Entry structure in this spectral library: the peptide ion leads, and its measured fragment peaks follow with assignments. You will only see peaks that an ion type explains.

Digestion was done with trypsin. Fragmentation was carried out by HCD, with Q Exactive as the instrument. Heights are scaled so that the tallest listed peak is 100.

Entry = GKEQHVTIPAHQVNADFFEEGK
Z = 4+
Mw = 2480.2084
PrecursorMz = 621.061
       mz         I Annotation
=============================
  110.071        84 immonium H
  120.081        95 immonium F
  129.102       100    y1-H2O
  130.086        11    y1-NH3
  147.113        19        y1
  169.097        10    b2-NH3
  186.123        26        b2
  204.134        45        y2
  266.125        14   int. QH
  277.118         7   int. FE
  290.644        19     b5 2+
  297.157         9    b3-H2O
  306.155        12  int. PAH
  315.166        32        b3
  333.177        23        y3
  340.178        12     b6 2+
  381.699        18 b7-H2O 2+
  390.702        13     b7 2+
  395.166        11  int. EQH
  434.213        19 int. PAHQ
  438.240         9 b8-H2O 2+
  442.901        10    b12 3+
  444.208        17    y4-H2O
  447.244         9     b8 2+
  462.218        21        y4
  533.281        11 int. PAHQV
  552.288         7        a5
  562.277        11    b5-H2O
  580.283        53        b5
  599.820         9    b11 2+
  609.287        30        y5
  647.324         9 int. PAHQVN
  663.847         9    b12 2+
  679.351        11        b6
  710.832        11    y12 2+
  756.348        27        y6
  762.384        11    b7-H2O
  780.397        15        b7
  786.356        11 y14-NH3 2+
  794.874        31    y14 2+
  863.432        13    b16 2+
  871.381        14        y7
  876.459         7    b8-NH3
  893.487        15        b8
  942.419        11        y8
 1056.464        24        y9
 1061.566         8       b10
 1155.533        17       y10
$$$$
Match confidence: 99%

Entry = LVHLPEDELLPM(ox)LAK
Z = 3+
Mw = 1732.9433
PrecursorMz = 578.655
       mz         I Annotation
=============================
  110.071        20 immonium H
  129.102        11    y1-H2O
  147.112        13        y1
  218.150         8        y2
  288.165        16     y5 2+
  331.237        14        y3
  350.217        62        b3
  435.308         9        a4
  463.302        49        b4
  511.322        60  y5-CH4SO
  575.321       100        y5
  624.408        14  y6-CH4SO
  688.408        20        y6
  804.421        11        b7
  933.466        42        b8
 1046.555        19        b9
$$$$
Match confidence: 99%

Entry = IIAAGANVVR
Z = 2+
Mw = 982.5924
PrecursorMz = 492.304
       mz         I Annotation
=============================
  112.087         3 immonium R-NH3
  115.087         3 int. AA-CO
  129.066         2   int. AG
  143.081         2   int. AA
  157.133         2 int. IA-CO
  158.092         5    y1-NH3
  175.119        20        y1
  185.128         3   int. IA
  199.180        66        a2
  200.103         2  int. AAG
  227.175        26        b2
  243.109         2  int. GAN
  256.166         1  int. IAA
  257.159         2    y2-NH3
  274.186         3        y2
  298.212         6        b3
  342.177         2 int. GANV
  487.296         3        y4
  558.334         3        y5
  615.356        22        y6
  686.393        25        y7
  740.406         3    y8-NH3
  757.430       100        y8
  870.513         7        y9
$$$$
Match confidence: 99%

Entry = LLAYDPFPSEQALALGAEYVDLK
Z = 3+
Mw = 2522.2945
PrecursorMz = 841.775
       mz         I Annotation
=============================
  120.081        49 immonium F
  129.102        22    y1-H2O
  136.076        41 immonium Y
  147.113        23        y1
  157.134        13 int. LA-CO
  171.114        13   int. LG
  185.129        18   int. LA
  199.181        38        a2
  227.175        54        b2
  258.110        12   int. EQ
  260.198        33        y2
  298.214        28        b3
  375.224        23        y3
  392.181        10  int. EYV
  442.195        28 int. PSEQ
  576.303        22        b5
  626.318        14 int. PSEQAL
  637.361        20        y5
  766.396        17        y6
  820.422        22        b7
  894.458       100        y8
 1007.546        38        y9
 1078.586        20       y10
 1191.664        16       y11
 1332.643        23       b12
$$$$
Match confidence: 99%

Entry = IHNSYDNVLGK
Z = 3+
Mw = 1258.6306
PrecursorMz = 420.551
       mz         I Annotation
=============================
  110.071        19 immonium H
  129.102        38    y1-H2O
  130.086        20    y1-NH3
  136.076       100 immonium Y
  147.113        30        y1
  159.113         4     y3 2+
  186.123        20    y2-H2O
  187.108         6    y2-NH3
  204.134        68        y2
  214.118         5   int. NV
  217.610         3 b4-H2O 2+
  223.155         5        a2
  230.077        13   int. DN
  251.150        43        b2
  252.108         5   int. HN
  317.218        48        y3
  329.146         7  int. DNV
  339.142         4  int. HNS
  365.192        18        b3
  416.285         9        y4
  424.228         4        a4
  434.214         7    b4-H2O
  452.224        22        b4
  513.302         3    y5-NH3
  530.330         6        y5
  597.275         5    b5-H2O
  615.285         5        b5
  628.330         7    y6-NH3
  645.356         7        y6
  730.311         8        b6
  844.355         8        b7
$$$$
Match confidence: 99%